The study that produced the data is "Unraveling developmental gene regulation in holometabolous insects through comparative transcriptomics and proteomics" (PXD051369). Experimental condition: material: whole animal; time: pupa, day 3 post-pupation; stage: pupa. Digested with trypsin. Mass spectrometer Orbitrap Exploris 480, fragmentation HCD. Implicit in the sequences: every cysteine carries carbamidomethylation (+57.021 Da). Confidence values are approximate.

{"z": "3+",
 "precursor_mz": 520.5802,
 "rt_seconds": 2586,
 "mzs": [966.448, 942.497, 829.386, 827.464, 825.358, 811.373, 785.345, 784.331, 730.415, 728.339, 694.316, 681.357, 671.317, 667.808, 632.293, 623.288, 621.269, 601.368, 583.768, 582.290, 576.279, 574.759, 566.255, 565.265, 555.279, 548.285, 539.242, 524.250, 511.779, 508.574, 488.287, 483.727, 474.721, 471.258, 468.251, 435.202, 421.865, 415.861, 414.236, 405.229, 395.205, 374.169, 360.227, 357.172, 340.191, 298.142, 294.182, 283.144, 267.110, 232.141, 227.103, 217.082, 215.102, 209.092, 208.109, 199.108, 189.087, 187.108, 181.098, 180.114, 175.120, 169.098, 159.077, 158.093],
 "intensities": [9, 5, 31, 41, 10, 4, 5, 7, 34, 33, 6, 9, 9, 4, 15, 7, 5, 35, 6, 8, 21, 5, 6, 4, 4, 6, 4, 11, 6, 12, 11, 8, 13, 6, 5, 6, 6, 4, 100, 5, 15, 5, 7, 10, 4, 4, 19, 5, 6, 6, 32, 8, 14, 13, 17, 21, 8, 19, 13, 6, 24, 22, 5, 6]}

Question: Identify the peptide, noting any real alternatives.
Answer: QPAPAEHTGFEYGR, probability 99%

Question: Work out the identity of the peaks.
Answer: 175.12 [y1]; 232.14 [y2]; 395.21 [y3]; 524.25 [y4]; 671.32 [y5]; 728.34 [y6]; 829.39 [y7]; 966.45 [y8]; 483.73 [y8++]; 583.77 [y10++]; 632.29 [y11++]; 421.87 [y11+++]; 667.81 [y12++]; 158.09 [y1-NH3]; 811.37 [y7-H2O]; 474.72 [y8-H2O++]; 539.24 [y9-H2O++]; 623.29 [y11-H2O++]; 208.11 [b2-H2O]; 209.09 [b2-NH3]; 576.28 [b6-H2O]; 357.17 [b7-H2O++]; 574.76 [b11-NH3++]; 298.14 [internal-PAE]; 435.20 [internal-PAEH]